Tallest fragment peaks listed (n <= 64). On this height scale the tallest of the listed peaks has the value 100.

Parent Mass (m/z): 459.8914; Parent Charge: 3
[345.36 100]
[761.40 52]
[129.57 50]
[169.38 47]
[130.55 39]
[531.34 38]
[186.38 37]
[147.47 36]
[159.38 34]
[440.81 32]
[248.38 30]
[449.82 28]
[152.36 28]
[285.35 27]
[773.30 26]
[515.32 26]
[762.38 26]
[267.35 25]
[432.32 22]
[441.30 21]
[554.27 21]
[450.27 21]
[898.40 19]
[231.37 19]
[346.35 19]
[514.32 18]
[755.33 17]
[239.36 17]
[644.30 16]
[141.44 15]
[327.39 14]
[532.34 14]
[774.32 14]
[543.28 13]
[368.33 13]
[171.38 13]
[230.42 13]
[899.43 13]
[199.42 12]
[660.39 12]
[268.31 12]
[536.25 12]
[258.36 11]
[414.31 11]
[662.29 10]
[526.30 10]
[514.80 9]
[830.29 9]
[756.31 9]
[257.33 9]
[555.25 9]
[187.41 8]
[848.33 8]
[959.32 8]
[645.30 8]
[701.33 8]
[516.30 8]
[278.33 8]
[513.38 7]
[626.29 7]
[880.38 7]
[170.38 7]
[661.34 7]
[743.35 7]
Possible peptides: {"GQFFHTEWPTK": "99%"}
Modified residues: none
Monoisotopic mass: 1376.6513 Da
Matched intensity: 40%
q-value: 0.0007
Source protein: 6-phosphogluconate dehydrogenase, decarboxylating (Tery_1834, Q114I4)
Position in protein: 463-473
Taxon: Trichodesmium erythraeum
Measured neutral mass: 1376.652 Da
Residues whose order the peaks leave open: G1-Q2
Ions assigned:
[345.36 100] "y3+"
[761.40 52] "y6+"
[129.57 50] "?"
[169.38 47] "?"
[130.55 39] "?"
[531.34 38] "y4+"
[186.38 37] "b2+"
[147.47 36] "y1+"
[159.38 34] "immonium W"
[440.81 32] "?"
[248.38 30] "y2+"
[449.82 28] "y7++"
[152.36 28] "?"
[285.35 27] "?"
[773.30 26] "?"
[515.32 26] "?"
[762.38 26] "y6+ 13C"
[267.35 25] "?"
[432.32 22] "?"
[441.30 21] "?"
[554.27 21] "?"
[450.27 21] "?"
[898.40 19] "y7+"
[231.37 19] "?"
[346.35 19] "?"
[514.32 18] "y4-NH3+ or y8-H2O++"
[755.33 17] "?"
[239.36 17] "?"
[644.30 16] "?"
[141.44 15] "?"
[327.39 14] "y3-H2O+"
[532.34 14] "y4+ 13C"
[774.32 14] "?"
[543.28 13] "?"
[368.33 13] "?"
[171.38 13] "?"
[230.42 13] "?"
[899.43 13] "y7+ 13C"
[199.42 12] "?"
[660.39 12] "y5+"
[268.31 12] "?"
[536.25 12] "?"
[258.36 11] "?"
[414.31 11] "?"
[662.29 10] "?"
[526.30 10] "?"
[514.80 9] "?"
[830.29 9] "?"
[756.31 9] "?"
[257.33 9] "?"
[555.25 9] "?"
[187.41 8] "?"
[848.33 8] "?"
[959.32 8] "?"
[645.30 8] "?"
[701.33 8] "b6-NH3+"
[516.30 8] "?"
[278.33 8] "?"
[513.38 7] "y4-H2O+"
[626.29 7] "?"
[880.38 7] "?"
[170.38 7] "?"
[661.34 7] "y5+ 13C"
[743.35 7] "y6-H2O+"

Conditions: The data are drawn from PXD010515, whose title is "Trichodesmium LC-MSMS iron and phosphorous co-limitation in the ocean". Source organism: Trichodesmium erythraeum IMS101. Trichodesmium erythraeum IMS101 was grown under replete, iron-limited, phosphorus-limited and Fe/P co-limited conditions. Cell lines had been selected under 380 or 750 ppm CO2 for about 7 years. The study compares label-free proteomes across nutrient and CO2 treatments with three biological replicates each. Proteins extracted, embedded in polyacrylamide tube gel, reduced, alkylated, trypsin digested, peptides extracted; label-free LC-MS/MS on Orbitrap Fusion. Experimental condition: strain: IMS101. Digestion was done with trypsin. Instrument: Orbitrap Fusion. Expect fragment mass errors of up to 0.5 m/z.